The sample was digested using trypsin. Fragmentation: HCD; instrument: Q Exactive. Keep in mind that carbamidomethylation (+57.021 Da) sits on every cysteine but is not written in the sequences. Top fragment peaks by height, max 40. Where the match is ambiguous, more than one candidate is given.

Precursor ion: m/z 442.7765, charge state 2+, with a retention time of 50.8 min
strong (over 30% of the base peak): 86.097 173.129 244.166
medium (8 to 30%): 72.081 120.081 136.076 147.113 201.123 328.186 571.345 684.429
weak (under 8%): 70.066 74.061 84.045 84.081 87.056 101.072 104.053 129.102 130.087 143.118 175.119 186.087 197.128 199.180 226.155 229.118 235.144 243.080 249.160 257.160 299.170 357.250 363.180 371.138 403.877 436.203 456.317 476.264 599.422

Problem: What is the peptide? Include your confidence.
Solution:
#1 SLIDVLPK (0.99)

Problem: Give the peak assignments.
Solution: 70.066 -> immonium P | 72.081 -> immonium V | 84.081 -> immonium K-NH3 | 86.097 -> immonium L/I | 129.102 -> y1-H2O | 130.087 -> y1-NH3 | 147.113 -> y1 | 173.129 -> a2 | 201.123 -> b2 | 226.155 -> y2-H2O | 229.118 -> internal ID | 244.166 -> y2 | 328.186 -> internal IDV | 357.250 -> y3 | 456.317 -> y4 | 571.345 -> y5 | 684.429 -> y6

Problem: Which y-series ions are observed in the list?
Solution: y1, y2, y3, y4, y5 and y6.

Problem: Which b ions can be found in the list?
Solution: b2.